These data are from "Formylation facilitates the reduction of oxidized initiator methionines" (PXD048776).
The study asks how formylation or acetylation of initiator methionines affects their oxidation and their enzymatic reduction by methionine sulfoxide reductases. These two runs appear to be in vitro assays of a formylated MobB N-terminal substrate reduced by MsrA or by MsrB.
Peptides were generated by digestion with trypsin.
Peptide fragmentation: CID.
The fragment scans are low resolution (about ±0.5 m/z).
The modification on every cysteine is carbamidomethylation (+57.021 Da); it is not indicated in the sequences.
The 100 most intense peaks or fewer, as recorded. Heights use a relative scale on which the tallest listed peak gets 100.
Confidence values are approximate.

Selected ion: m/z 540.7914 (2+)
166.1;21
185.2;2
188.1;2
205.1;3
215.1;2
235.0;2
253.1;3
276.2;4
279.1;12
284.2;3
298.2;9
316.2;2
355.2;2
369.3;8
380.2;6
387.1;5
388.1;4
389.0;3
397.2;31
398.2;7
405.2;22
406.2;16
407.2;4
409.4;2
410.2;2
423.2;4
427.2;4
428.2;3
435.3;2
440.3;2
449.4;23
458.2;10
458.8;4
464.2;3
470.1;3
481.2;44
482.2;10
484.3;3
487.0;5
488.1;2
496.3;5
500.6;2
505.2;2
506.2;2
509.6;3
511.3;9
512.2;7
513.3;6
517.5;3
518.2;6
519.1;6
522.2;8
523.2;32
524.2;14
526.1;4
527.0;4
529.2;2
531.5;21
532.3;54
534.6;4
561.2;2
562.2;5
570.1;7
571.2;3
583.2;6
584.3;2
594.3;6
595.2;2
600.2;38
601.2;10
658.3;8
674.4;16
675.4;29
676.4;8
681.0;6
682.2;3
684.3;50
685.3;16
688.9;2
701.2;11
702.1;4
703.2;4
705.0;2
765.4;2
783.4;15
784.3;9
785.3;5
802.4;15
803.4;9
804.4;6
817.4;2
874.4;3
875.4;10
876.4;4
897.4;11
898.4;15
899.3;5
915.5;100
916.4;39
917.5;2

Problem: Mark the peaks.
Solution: 166.1: y1 +F | 279.1: y2 +L | 423.2: y4 +GS | 570.1: y5 +M(ox) | 684.3: y6 +N | 783.4: y7 +V | 185.2: b2 +IA | 298.2: b3 +I | 397.2: b4 +V | 511.3: b5 +N | 658.3: b6 +M(ox) | 802.4: b8 +GS | 915.5: b9 +L | 405.2: y4-H2O | 765.4: y7-H2O | 897.4: b9-H2O | 898.4: b9-NH3 | 369.3: a4 | 532.3: precursor-H2O^2 | 398.2: b4 13C | 571.2: y5 13C | 685.3: y6 13C | 784.3: y7 13C | 803.4: b8 13C | 899.3: b9-NH3 13C | 916.4: b9 13C

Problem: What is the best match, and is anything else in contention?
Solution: IAIVNM(ox)GSLF, confident

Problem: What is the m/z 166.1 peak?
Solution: At m/z 166.1: y1, corresponding to the last residue (F), charge 1+.